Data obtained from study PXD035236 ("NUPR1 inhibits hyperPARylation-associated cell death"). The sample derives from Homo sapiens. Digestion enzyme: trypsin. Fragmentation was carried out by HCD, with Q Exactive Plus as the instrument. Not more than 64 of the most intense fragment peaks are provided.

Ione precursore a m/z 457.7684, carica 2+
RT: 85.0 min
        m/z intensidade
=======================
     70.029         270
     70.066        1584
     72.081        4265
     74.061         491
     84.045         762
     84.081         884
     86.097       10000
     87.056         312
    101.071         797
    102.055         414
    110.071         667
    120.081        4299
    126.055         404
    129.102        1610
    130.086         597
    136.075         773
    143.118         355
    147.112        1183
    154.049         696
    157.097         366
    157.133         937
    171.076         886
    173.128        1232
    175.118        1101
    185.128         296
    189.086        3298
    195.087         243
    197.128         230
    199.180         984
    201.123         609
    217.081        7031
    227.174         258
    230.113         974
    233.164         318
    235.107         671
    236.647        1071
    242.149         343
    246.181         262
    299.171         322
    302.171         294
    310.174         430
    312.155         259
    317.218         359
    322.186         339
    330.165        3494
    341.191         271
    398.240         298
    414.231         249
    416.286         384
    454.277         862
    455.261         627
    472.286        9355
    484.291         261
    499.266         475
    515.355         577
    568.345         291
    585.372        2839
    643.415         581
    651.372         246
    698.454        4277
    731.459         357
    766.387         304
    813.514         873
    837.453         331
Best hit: SELLPTVR (prob. 0.98)
Precursor mass error: -1.1 ppm; Bonds covered: 4 of 7; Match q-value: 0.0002; Species: Homo sapiens; Residues whose order the peaks leave open: S1-E2, P5-V7
Explained peaks: 175.12 (y1) | 472.29 (y4) | 236.65 (y4²⁺) | 585.37 (y5) | 698.45 (y6) | 217.08 (b2) | 330.17 (b3) | 454.28 (y4-H2O) | 455.26 (y4-NH3) | 568.35 (y5-NH3) | 312.16 (b3-H2O) | 189.09 (a2) | 302.17 (a3) | 173.13 (int(TV-CO)) | 199.18 (int(LL-CO)) | 201.12 (int(TV)) | 227.17 (int(LL)) | 70.07 (immonium P) | 72.08 (immonium V) | 74.06 (immonium T) | 84.05 (immonium E-H2O) | 86.10 (immonium L/I) | 102.06 (immonium E)
Probable co-eluting peptide: VGLQVVAVK/2 at m/z 456.80, with 147.11 (y1) | 157.10 (b2) | 246.18 (y2) | 317.22 (y3) | 398.24 (b4) | 416.29 (y4) | 515.36 (y5) | 643.42 (y6) | 813.51 (y8)